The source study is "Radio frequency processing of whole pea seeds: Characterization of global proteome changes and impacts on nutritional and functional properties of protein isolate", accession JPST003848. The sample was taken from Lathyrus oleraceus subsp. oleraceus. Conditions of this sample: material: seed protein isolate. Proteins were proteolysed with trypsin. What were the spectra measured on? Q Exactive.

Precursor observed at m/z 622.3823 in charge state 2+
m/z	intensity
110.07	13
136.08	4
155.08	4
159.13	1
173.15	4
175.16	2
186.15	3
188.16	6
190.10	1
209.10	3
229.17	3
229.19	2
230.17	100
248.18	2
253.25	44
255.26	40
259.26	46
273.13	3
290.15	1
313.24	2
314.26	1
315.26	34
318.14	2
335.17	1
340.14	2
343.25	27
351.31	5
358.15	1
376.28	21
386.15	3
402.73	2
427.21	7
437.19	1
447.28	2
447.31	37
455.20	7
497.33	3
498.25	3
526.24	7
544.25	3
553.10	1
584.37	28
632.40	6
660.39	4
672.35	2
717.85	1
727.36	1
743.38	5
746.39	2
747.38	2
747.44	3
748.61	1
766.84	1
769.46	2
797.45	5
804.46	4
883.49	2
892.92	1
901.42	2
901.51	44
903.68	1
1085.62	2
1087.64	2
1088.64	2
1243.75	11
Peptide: (tmt)-LPGYHAK(tmt)
Assignment confidence: firm
Mods: a TMT 6/10/11-plex tag on the N-terminus and a TMT 6/10/11-plex tag on K7
Elemental formula: C53[13C]8H96N12[15N]2O13
Theoretical neutral mass: 1242.7490 Da
Precursor mass error: +0.8 ppm
Share of listed intensity explained: 62%
Cleavages seen: 6 of 6
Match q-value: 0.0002
Precursor neutral mass: 1242.750 Da
Marked peaks: 230.17 = intact tag | 901.51 = y6 | 447.31 = y2 | 315.26 = a1 | 584.37 = y3 | 343.25 = b1 | 376.28 = y1 | 110.07 = imm(H) | 1243.75 = precursor | 526.24 = internal-PGYHA | 455.20 = internal-PGYH | 632.40 = a4 | 797.45 = b5 | 660.39 = b4 | 136.08 = imm(Y) | 804.46 = y5 | 747.44 = y4 | 497.33 = b3 | 318.14 = internal-PGY | 769.46 = a5 | 402.73 = y5 2+ | 358.15 = internal-GYH